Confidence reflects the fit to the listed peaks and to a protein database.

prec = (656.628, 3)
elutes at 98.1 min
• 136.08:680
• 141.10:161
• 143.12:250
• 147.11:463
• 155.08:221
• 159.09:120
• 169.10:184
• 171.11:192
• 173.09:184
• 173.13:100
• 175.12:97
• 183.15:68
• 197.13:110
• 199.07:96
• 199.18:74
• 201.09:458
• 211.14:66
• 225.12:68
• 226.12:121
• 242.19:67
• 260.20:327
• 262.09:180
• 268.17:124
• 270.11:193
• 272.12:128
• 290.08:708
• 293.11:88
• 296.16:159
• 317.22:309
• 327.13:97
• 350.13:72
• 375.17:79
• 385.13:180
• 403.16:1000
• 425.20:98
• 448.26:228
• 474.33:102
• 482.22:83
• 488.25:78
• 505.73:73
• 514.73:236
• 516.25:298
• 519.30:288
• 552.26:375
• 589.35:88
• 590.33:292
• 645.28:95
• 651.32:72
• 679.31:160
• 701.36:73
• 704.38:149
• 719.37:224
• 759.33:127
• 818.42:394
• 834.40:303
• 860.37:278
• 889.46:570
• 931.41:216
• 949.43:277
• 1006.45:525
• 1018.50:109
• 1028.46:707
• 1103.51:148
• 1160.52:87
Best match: C[+57.0215]ELLYEGPGDDEAAMGIK (99%)
Modified residues: carbamidomethylation on C1; Formula: C83H130N20O31S2; Explained intensity: 66%; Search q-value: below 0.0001; Precursor neutral mass: 1966.862 Da; Order taken from the database: C1-E2
Fragment matches: Imm-Y (136.08), internal GI-CO (143.12), y1 (147.11), internal GP (155.08), internal GI (171.11), internal EA-CO (173.09), internal EA (201.09), y2-H2O (242.19), y2 (260.20), a2 (262.09), internal PGD (270.11), internal EAA (272.12), b2 (290.08), internal YE (293.11), y3 (317.22), internal GPGD (327.13), internal YEG (350.13), a3 (375.17), internal PGDD (385.13), b3 (403.16), y4 (448.26), a4 (488.25), b4 (516.25), y5 (519.30), y11++ (552.26), y6 (590.33), y13++ (645.28), a5 (651.32), b5 (679.31), y7-H2O (701.36), y7 (719.37), y8 (834.40), y9 (949.43), y10 (1006.45), y11 (1103.51), y12 (1160.52)

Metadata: The sample analysed here came from Dicentrarchus labrax. Sample conditions: material: liver; time: 85 days of feeding. Protein digestion was performed with trypsin. The spectra were recorded on Q Exactive.